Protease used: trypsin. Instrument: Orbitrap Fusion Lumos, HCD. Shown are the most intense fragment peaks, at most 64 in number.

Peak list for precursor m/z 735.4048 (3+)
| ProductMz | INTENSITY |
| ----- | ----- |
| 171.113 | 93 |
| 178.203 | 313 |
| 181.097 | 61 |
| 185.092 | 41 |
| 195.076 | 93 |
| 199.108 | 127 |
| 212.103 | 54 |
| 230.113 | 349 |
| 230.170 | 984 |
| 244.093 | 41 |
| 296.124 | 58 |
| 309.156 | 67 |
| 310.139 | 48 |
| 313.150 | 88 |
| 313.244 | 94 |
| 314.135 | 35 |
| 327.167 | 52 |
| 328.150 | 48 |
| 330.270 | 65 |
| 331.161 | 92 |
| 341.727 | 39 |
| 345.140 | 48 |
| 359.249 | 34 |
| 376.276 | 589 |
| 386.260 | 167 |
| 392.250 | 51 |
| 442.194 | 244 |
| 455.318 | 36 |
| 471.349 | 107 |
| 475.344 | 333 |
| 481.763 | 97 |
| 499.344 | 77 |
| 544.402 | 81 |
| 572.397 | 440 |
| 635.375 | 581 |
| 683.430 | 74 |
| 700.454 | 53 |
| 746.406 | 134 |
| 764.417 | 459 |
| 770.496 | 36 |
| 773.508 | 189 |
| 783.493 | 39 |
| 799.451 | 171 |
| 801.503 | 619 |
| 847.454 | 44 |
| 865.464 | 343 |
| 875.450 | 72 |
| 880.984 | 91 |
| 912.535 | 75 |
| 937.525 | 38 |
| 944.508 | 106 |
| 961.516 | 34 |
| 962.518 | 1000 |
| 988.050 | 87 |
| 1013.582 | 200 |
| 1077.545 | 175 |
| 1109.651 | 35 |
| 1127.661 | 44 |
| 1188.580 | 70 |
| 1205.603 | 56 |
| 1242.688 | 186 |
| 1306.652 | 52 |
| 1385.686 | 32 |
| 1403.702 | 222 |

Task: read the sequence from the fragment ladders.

A neutral mass of 2203.193 Da follows from the precursor at m/z 735.4048 with charge 3+.

y series, reading in from the C-terminus, initial value water plus a proton (19.018):
y1 376.276: +357.258 = K(+229.16)
y2 475.344: +99.068 = V
y3 635.375: +160.031 = C(+57.02)
y4 764.417: +129.042 = E
y5 865.464: +101.047 = T
y6 962.518: +97.054 = P
y7 1077.545: +115.027 = D
y8 1205.603: +128.058 = Q
y9 1306.652: +101.049 = T
y10 1403.702: +97.050 = P
The whole peptide (MH+) lies 800.50 above the last y ion, matching unidentified residues

With a proton (1.007) as the starting point, the b ladder from the N-terminus reads:
b2 230.113: +229.106 = tentatively Q + T, order unknown
b3 331.161: +101.048 = T
b5 801.503: +470.342 = tentatively K(+229.16) + L/I, order unknown
b(n) 1127.661: +326.158 = unidentified residues
b(n) 1242.688: +115.027 = D

Partial sequence: [229.106]T[470.342]PTQDPTEC(+57.02)VK(+229.16).

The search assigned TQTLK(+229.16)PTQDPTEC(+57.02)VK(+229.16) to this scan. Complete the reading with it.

229.106 Da is TQ, whose residues add up to 229.106.
470.342 Da is LK(+229.16), whose residues add up to 470.342.
The peptide's calculated mass is 2203.192 Da.

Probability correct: 0.99
Fragment annotation:
int. PT-CO 171.113
int. PT-H2O 181.097
int. PT 199.108
b2-H2O 212.103
b2 230.113
tag ion 230.170
int. QD 244.093
int. PTQ-H2O 309.156
int. PTE-H2O 310.139
b3-H2O 313.150
b3-NH3 314.135
int. PTQ 327.167
int. PTE 328.150
b3 331.161
int. TQD 345.140
y1-NH3 359.249
y1 376.276
b5-H2O^2 392.250
int. PTQD 442.194
int. K(+229.16)P 455.318
int. LK(+229.16) 471.349
y2 475.344
y6^2 481.763
int. TLK(+229.16) 572.397
y3 635.375
int. QTLK(+229.16) 700.454
y4-H2O 746.406
y4 764.417
a5 773.508
b5-H2O 783.493
b5 801.503
y5-H2O 847.454
y5 865.464
y11^2 880.984
y12^2 937.525
y6-H2O 944.508
y6 962.518
y13^2 988.050
y7 1077.545
b8-H2O 1109.651
b8 1127.661
y8-NH3 1188.580
y8 1205.603
b9 1242.688
y9 1306.652
y10-H2O 1385.686
y10 1403.702